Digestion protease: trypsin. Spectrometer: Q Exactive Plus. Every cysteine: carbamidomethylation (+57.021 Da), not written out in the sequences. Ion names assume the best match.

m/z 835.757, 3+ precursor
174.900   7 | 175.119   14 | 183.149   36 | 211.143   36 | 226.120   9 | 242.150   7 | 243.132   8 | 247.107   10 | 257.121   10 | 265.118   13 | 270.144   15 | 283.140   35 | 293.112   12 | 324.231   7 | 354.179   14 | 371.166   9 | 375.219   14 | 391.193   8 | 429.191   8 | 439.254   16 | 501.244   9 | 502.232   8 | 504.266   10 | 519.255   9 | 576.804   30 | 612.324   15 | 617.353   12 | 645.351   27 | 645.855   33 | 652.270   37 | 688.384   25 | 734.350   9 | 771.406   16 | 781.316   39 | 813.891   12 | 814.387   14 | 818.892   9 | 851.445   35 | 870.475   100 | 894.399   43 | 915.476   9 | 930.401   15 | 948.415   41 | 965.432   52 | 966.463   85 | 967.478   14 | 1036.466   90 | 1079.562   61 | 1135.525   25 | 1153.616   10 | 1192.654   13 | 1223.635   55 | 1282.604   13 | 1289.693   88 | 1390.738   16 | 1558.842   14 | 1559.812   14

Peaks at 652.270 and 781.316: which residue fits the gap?
Observed difference: 129.046. Matching residue: glutamate (E). Residue mass: 129.043.

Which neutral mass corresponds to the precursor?
Mass (neutral) 2504.249 Da, computed as (m/z − 1.00728) × 3.

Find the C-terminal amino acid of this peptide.
R (arginine).

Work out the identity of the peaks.
y1 +R: 175.12
y3 +SE: 391.19
y5 +TC: 652.27
y6 +E: 781.32
y7 +L: 894.40
y8 +A: 965.43
y9 +A: 1036.47
y10 +V: 1135.53
y11 +F: 1282.60
b5: 502.23
b8 +GVI: 771.41
b9 +V: 870.48
b14: 1223.64
y8-NH3: 948.42
y18-H2O^2+: 915.48
int. PGA: 226.12
int. VAA: 242.15
int. PGAG: 283.14
int. PGAGA: 354.18
int. PGAGAF: 501.24

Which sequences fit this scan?
FPAADGVIVPGAGAFVAALETCSER (90%)
Probably co-isolated: EYVQQNWPATPLLDYALEVEK [z=3] - b2 293.11, y4 504.27, y5 617.35, y6 688.38, y7 851.45, y9 1079.56, y11 1289.69, y12 1390.74, y14 1558.84